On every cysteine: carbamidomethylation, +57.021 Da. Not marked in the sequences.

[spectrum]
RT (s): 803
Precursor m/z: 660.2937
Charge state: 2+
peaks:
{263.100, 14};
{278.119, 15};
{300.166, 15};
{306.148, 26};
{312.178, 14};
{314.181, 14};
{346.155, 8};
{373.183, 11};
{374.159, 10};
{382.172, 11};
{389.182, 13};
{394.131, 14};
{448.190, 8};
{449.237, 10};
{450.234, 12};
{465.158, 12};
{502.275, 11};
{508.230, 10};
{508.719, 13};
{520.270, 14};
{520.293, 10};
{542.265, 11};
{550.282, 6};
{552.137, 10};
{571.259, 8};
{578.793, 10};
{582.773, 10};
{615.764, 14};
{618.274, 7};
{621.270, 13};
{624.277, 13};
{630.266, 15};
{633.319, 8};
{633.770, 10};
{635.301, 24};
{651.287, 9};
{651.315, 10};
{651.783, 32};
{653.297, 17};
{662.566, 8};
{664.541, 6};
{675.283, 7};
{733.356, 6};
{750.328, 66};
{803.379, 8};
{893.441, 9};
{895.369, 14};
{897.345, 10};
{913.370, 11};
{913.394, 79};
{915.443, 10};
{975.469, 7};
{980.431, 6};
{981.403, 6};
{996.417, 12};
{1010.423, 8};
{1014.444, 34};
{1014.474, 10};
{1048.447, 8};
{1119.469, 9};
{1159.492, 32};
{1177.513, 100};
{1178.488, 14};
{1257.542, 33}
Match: AAYTYDDAHHR
Estimated probability: 99%
Modifications: none | Chemical formula: C57H78N18O19 | Theoretical neutral mass: 1318.5691 Da | Precursor mass error: +2.9 ppm | Bond coverage: 8 of 10 | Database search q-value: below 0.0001 | Source protein: TonB-dependent receptor (CCNA_00210, A0A0H3C4Q2) | Species: Caulobacter vibrioides | Order not fixed by the main ion series: H10-R11
Matched peaks:
312.178 → y2
449.237 → y3
520.270 → y4
635.301 → y5
750.328 → y6
913.394 → y7
1014.444 → y8
1177.513 → y9
306.148 → b3
618.274 → y5-NH3
895.369 → y7-H2O
448.190 → y7-H2O²⁺
996.417 → y8-H2O
1159.492 → y9-H2O
615.764 → y10-H2O²⁺
389.182 → b4-H2O
651.287 → precursor-H2O²⁺
651.783 → precursor-NH3²⁺

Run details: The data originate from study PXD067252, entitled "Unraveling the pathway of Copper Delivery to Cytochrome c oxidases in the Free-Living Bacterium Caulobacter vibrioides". The specimen is from Caulobacter vibrioides NA1000. Recorded for this sample: strain: NA1000; material: whole cells. The enzyme used for digestion was trypsin. The instrument was timsTOF Pro.